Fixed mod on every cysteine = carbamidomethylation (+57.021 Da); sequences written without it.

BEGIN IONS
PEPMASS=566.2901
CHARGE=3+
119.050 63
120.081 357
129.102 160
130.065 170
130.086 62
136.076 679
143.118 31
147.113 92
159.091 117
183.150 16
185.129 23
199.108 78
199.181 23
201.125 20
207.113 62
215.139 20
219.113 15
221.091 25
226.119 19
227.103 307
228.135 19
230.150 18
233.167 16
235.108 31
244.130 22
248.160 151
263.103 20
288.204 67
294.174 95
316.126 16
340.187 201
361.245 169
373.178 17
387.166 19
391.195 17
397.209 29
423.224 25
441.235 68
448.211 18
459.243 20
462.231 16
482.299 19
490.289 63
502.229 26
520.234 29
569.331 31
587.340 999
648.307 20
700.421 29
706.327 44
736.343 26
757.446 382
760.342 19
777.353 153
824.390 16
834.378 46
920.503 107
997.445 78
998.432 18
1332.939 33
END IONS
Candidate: FDKEWAYGLPELTK (99%)
PTMs: none | Formula: C81H117N17O23 | Monoisotopic mass: 1695.8508 Da | Precursor error: -1.4 ppm | Intensity explained: 85% | Organism: Verticillium dahliae | Residues the ladder does not order: F1-D2
Explained peaks: y1 +K = 147.113 | y2 +T = 248.160 | y3 +L = 361.245 | y4 +E = 490.289 | y5 +P = 587.340 | y5^2 = 294.174 | y6 +L = 700.421 | y7 +G = 757.446 | y8 +Y = 920.503 | b2 +FD = 263.103 | b3 +K = 391.195 | b4 +E = 520.234 | b5 +W = 706.327 | b6 +A = 777.353 | b8 +YG = 997.445 | y1-H2O = 129.102 | y1-NH3 = 130.086 | y2-H2O = 230.150 | y5-H2O = 569.331 | b4-H2O = 502.229 | b6-NH3 = 760.342 | a2 = 235.108 | PE-CO internal = 199.108 | LT internal = 215.139 | YG internal = 221.091 | PE internal = 227.103 | DK internal = 244.130 | LPE internal = 340.187 | EWA internal = 387.166 | GLPE internal = 397.209 | PELT internal = 441.235 | F immonium = 120.081 | Y immonium = 136.076 | W immonium = 159.091

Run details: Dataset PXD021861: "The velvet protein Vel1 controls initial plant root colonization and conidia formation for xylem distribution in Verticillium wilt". Organism(s): Verticillium dahliae JR2. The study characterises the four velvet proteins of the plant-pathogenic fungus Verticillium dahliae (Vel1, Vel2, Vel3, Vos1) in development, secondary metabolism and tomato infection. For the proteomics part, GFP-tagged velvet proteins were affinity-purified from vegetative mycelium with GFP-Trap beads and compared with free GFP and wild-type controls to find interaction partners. enzyme=trypsin. For these measurements the instrument was Q Exactive HF. Peaks come from MaxQuant's processed lists, in which most multiply charged fragments are given as 1+.